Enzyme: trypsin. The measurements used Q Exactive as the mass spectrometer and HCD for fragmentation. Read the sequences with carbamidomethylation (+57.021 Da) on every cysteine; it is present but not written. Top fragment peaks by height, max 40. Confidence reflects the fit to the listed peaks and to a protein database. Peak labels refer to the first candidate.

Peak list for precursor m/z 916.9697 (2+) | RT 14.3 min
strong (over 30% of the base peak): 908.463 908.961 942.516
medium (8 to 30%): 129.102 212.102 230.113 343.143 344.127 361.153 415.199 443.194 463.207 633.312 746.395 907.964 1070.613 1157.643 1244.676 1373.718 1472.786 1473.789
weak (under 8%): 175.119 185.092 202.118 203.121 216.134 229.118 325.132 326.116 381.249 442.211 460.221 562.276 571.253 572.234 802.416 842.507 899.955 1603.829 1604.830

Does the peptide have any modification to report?
No modifications to list.

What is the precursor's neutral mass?
That works out to 1831.925 Da: (m/z − 1.00728) × 2.

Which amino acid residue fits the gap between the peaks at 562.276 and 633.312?
Delta = 71.036; match: alanine (A) (residue mass 71.037).

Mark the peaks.
* 175.119 = y1 +R
* 463.207 = y4 +CAG
* 562.276 = y5 +V
* 633.312 = y6 +A
* 746.395 = y7 +I
* 942.516 = y9 +PV
* 1070.613 = y10 +K
* 1157.643 = y11 +S
* 1244.676 = y12 +S
* 1373.718 = y13 +E
* 1472.786 = y14 +V
* 1603.829 = y15 +M
* 802.416 = y15(2+)
* 230.113 = b2 +QT
* 361.153 = b3 +M
* 460.221 = b4 +V
* 212.102 = b2-18
* 343.143 = b3-18
* 344.127 = b3-17
* 442.211 = b4-18
* 443.194 = b4-17
* 571.253 = b5-18
* 572.234 = b5-17
* 202.118 = a2
* 907.964 = p-18(2+)
* 908.463 = p-17(2+)
* 216.134 = internal SK
* 229.118 = internal VE
* 381.249 = internal PVIA
* 908.961 = p-17(2+) 13C
* 1473.789 = y14 13C
* 1604.830 = y15 13C

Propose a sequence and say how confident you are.
QTMVESSKPVIAVCAGR (99%)